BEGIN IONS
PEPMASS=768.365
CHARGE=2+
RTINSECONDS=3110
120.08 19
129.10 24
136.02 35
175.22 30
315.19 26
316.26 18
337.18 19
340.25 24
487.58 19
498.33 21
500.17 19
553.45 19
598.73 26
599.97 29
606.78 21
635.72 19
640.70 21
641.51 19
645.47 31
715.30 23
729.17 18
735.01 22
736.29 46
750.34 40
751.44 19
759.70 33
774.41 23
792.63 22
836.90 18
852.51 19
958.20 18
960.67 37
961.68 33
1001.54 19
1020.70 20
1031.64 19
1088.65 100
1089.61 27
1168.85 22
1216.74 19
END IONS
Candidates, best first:
- YGVQGAWEQAEAAR, probability 0.99
Modified residues: none
Chemical formula: C67H98N20O22
Monoisotopic mass: 1534.7165 Da
Backbone bonds with an ion: 7 of 13
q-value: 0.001
Source protein: AP2 domain transcription factor AP2XII-8 (AP2XII8, S8ESC0)
Species: Toxoplasma gondii
Observed mass: 1534.715 Da
Fragment matches: [(175.22, "y1"), (599.97, "y11-H2O²⁺"), (645.47, "y6"), (759.70, "p-H2O²⁺"), (774.41, "y7"), (960.67, "y8"), (1001.54, "b9-H2O"), (1031.64, "y9"), (1088.65, "y10"), (1089.61, "y10 isotope"), (1216.74, "y11")]

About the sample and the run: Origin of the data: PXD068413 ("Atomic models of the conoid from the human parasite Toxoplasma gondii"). In terms of species, the sample is from Toxoplasma gondii. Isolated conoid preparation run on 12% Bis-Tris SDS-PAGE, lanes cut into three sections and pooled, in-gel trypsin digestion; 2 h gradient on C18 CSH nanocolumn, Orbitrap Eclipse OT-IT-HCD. The protease here was trypsin. Data acquired on Orbitrap Eclipse. Fragment m/z values are accurate only to about 0.5.